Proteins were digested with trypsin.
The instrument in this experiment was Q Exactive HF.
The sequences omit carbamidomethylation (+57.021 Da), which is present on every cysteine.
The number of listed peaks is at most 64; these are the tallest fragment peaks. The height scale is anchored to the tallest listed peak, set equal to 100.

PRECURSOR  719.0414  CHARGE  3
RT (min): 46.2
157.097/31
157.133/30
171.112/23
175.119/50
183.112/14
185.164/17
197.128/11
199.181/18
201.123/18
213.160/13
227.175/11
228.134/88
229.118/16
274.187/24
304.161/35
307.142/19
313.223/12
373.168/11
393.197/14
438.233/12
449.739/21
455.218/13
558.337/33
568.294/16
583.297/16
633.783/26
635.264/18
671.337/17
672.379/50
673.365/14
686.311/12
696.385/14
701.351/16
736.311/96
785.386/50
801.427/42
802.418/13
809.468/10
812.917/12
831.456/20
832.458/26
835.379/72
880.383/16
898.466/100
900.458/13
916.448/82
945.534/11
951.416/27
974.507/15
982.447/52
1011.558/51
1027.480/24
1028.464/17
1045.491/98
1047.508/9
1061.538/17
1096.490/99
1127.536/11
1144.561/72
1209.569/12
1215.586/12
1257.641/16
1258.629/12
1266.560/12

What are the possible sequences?
MAKPEEVLIVEDENGNIVR (prob. 99%)

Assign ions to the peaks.
175.119 (y1), 185.164 (internal VL-CO), 199.181 (internal LI-CO), 201.123 (internal EV-CO), 213.160 (internal VL), 227.175 (internal LI), 229.118 (internal EV), 274.187 (y2), 393.197 (b7++), 449.739 (b8++), 558.337 (y5), 568.294 (internal PEEVL), 672.379 (y6), 686.311 (b6), 785.386 (b7), 801.427 (y7), 898.466 (b8), 916.448 (y8), 1011.558 (b9), 1027.480 (y9-H2O), 1028.464 (y9-NH3), 1045.491 (y9), 1127.536 (y10-NH3), 1144.561 (y10), 1257.641 (y11)
Further peaks fit a co-eluting peptide: GVAINFVTTDDER/2 at m/z 718.85, with 157.097 (b2), 228.134 (b3), 304.161 (y2), 635.264 (y5), 736.311 (y6), 835.379 (y7), 982.447 (y8), 1096.490 (y9), 1209.569 (y10)